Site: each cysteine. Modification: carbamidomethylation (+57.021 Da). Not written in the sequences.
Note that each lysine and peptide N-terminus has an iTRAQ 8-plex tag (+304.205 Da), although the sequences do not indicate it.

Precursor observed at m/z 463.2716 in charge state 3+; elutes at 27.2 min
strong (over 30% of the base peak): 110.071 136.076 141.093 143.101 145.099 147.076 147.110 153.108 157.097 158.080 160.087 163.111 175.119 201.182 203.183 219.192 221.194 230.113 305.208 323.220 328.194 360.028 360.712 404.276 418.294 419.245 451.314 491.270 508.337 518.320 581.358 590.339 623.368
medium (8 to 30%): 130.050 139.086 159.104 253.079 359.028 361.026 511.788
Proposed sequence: IYSPDGK
Confidence: 99%
Not ruled out: none in contention
Modified residues: only the fixed ones; Chemical formula: C49[13C]14H102N14[15N]2O18; Monoisotopic mass: 1386.7968 Da; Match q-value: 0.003; Protein match: GOLD domain-containing protein (C7M84_006378, A0A3R7MFM8); Protein's organism: Penaeus vannamei; Neutral mass: 1386.793 Da
Assignments: [(451.314, "y1 +K"), (508.337, "y2 +G"), (623.368, "y3 +D"), (360.712, "y4²⁺ +P"), (418.294, "b1 +I"), (581.358, "b2 +Y"), (136.076, "imm. Y")]

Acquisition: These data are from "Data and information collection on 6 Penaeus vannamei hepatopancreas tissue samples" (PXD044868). The material is from Penaeus vannamei. The sample: material: hepatopancreas; treatment: white spot syndrome virus infection; time: 12 h post infection. The protease here was trypsin. Acquisition was done on Q Exactive HF.